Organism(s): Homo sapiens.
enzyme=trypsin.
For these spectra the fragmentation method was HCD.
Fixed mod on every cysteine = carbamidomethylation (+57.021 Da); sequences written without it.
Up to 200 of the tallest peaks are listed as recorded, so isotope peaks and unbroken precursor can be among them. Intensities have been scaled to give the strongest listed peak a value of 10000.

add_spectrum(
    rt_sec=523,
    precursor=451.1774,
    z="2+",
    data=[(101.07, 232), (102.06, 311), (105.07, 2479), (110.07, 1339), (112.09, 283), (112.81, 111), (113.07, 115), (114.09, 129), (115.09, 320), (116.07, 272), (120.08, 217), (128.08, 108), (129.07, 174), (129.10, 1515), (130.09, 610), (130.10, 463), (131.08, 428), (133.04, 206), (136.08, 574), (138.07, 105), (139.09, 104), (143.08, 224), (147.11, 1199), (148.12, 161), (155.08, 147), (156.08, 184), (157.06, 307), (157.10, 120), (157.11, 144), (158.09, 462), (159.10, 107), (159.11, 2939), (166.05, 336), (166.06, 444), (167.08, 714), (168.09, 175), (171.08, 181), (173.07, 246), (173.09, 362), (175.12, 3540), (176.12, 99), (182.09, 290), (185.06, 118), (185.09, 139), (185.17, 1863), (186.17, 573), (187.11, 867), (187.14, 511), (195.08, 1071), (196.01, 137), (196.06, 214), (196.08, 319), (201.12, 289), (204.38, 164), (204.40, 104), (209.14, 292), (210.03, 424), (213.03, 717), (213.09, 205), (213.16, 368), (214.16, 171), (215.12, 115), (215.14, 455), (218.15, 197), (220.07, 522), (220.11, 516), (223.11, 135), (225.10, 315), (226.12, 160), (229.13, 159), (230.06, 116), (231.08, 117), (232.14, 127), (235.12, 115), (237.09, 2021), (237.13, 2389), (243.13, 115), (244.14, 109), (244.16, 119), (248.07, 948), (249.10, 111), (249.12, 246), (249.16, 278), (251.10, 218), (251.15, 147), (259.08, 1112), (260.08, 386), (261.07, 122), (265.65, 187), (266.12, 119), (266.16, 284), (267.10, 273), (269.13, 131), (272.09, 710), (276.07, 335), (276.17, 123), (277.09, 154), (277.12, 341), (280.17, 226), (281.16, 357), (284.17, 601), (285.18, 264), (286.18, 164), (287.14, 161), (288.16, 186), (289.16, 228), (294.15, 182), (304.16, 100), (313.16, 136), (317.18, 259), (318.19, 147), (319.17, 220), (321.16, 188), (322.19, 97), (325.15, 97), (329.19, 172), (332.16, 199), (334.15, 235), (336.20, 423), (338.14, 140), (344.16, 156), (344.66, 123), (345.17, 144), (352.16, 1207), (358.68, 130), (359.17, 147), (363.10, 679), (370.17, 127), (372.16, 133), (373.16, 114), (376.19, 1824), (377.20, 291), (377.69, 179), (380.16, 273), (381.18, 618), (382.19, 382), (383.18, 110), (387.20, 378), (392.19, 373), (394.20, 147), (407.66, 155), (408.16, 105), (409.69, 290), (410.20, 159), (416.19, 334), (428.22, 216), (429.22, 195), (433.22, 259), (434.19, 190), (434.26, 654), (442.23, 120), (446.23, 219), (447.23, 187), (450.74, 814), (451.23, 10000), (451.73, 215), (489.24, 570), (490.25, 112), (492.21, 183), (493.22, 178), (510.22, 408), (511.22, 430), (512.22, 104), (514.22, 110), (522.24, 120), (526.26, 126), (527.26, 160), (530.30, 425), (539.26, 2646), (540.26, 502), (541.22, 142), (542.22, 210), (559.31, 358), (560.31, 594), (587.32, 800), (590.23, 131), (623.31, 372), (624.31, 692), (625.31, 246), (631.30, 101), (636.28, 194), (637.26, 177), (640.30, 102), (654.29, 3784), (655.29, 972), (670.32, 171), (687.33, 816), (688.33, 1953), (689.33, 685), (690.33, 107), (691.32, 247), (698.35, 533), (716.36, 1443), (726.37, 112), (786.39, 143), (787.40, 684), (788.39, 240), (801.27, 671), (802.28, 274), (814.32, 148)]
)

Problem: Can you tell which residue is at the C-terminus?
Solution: Arginine, symbol R.

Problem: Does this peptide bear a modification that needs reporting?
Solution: None.

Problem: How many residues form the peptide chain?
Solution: Peptide length = 8 residues.

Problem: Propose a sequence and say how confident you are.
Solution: SCDYGSGR (confident)

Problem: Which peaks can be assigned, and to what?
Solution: y1 175.12 | y2 232.14 | y3 319.17 | y4 376.19 | y5 539.26 | y6 654.29 | y7 814.32 | y7 2+ 407.66 | b2 248.07 | b3 363.10 | y1-H2O 157.11 | y1-NH3 158.09 | y2-NH3 215.12 | y4-NH3 359.17 | y5-NH3 522.24 | y6-H2O 636.28 | y6-NH3 637.26 | b2-H2O 230.06 | a2 220.07 | imm(R-NH3) 112.09 | imm(C(cam)) 133.04 | imm(Y) 136.08 | y1 isotope 176.12 | y4 isotope 377.20 | y5 isotope 540.26 | y6 isotope 655.29

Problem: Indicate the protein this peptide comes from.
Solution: Solute carrier family 25 member 3 (SLC25A3, Q00325), residues 56 to 63.

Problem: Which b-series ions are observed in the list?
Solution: b2 and b3.

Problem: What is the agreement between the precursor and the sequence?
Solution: The mass error is +0.7 ppm, as the calculated m/z is 451.1771.

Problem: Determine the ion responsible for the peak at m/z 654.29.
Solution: m/z 654.29: y6, the last 6 residues (DYGSGR), charge 1+.